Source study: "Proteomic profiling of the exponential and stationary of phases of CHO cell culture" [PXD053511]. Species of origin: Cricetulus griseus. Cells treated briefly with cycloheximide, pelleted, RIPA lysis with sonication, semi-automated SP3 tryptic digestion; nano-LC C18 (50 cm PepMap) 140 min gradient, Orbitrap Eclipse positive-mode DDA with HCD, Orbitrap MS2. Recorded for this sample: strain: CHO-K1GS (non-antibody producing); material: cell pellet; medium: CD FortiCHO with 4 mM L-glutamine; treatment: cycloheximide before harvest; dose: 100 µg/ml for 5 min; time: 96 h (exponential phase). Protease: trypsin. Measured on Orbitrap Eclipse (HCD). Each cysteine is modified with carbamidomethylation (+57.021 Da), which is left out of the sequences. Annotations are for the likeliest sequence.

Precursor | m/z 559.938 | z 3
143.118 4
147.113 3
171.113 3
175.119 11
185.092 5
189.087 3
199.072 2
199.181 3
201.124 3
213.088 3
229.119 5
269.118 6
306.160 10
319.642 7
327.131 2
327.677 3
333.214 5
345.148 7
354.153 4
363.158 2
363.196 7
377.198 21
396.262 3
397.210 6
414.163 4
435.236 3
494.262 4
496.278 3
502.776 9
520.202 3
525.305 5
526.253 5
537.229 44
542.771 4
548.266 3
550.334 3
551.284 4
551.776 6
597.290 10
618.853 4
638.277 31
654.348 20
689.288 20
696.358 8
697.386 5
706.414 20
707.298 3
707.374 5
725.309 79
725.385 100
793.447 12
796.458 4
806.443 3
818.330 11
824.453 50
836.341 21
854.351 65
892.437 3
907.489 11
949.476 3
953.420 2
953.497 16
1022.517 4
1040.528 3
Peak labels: 175.119 y1 +R; 306.160 y2 +M; 377.198 y3 +A; 537.229 y4 +C; 269.118 y4++; 638.277 y5 +T; 319.642 y5++; 725.309 y6 +S; 363.158 y6++; 854.351 y7 +E; 953.420 y8 +V; 396.262 b4; 525.305 b5 +E; 654.348 b6 +E; 327.677 b6++; 725.385 b7 +A; 363.196 b7++; 824.453 b8 +V; 953.497 b9 +E; 1040.528 b10 +S; 520.202 y4-NH3; 707.298 y6-H2O; 354.153 y6-H2O++; 836.341 y7-H2O; 707.374 b7-H2O; 806.443 b8-H2O; 1022.517 b10-H2O; 697.386 a7; 796.458 a8; 143.118 internal GL-CO; 171.113 internal GL; 189.087 internal ST; 201.124 internal VE-CO; 229.119 internal VE; 397.210 internal PGLE; 526.253 internal PGLEE; 597.290 internal PGLEEA
Hits:
#1 KPGLEEAVESTCAMR (99%)
PTMs: only the fixed ones; Chemical formula: C68H116N20O25S2; Theoretical neutral mass: 1676.7862 Da; Cleavages seen: 11 of 14; Stretches of unproven order: K1-L4
Probable second peptide in the scan: DPNSPLYSVK, 2+, precursor 560.29. Ions: 147.113 y1; 213.088 b2; 327.131 b3; 333.214 y3; 414.163 b4; 496.278 y4; 706.414 y6; 793.447 y7; 907.489 y8